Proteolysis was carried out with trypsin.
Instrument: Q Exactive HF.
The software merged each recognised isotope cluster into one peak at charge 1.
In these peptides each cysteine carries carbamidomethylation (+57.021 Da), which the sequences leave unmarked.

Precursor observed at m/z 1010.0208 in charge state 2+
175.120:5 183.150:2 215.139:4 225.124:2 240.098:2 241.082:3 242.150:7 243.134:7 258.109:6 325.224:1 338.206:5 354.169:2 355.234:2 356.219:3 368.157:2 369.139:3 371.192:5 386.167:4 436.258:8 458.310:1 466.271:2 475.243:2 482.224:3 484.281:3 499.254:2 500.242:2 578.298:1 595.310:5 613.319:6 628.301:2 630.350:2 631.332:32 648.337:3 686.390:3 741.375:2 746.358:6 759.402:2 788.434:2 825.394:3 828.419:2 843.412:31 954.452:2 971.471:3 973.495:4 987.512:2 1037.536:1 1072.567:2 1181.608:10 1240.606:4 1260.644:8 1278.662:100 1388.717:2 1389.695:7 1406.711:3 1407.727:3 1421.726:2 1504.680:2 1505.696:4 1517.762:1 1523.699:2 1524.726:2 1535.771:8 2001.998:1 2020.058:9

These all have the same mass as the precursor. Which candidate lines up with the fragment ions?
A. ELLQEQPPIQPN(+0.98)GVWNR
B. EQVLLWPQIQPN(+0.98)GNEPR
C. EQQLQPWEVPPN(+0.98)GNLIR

Answer: A

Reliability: firm
Explained peaks: 175.120 -> y1, 475.243 -> y3, 631.332 -> y5, 746.358 -> y6, 843.412 -> y7, 971.471 -> y8, 1181.608 -> y10, 1278.662 -> y11, 1406.711 -> y12, 1535.771 -> y13, 243.134 -> b2, 356.219 -> b3, 484.281 -> b4, 613.319 -> b5, 741.375 -> b6, 1388.717 -> b12, 954.452 -> y8-NH3, 1389.695 -> y12-NH3, 1517.762 -> y13-H2O, 225.124 -> b2-H2O, 338.206 -> b3-H2O, 466.271 -> b4-H2O, 595.310 -> b5-H2O, 215.139 -> a2, 240.098 -> int. QE-H2O, 242.150 -> int. LQ, 258.109 -> int. QE, 355.234 -> int. LLQ, 368.157 -> int. QEQ-H2O, 371.192 -> int. LQE, 386.167 -> int. QEQ, 436.258 -> int. QPPI, 499.254 -> int. LQEQ, 648.337 -> int. PPIQPN(+0.98)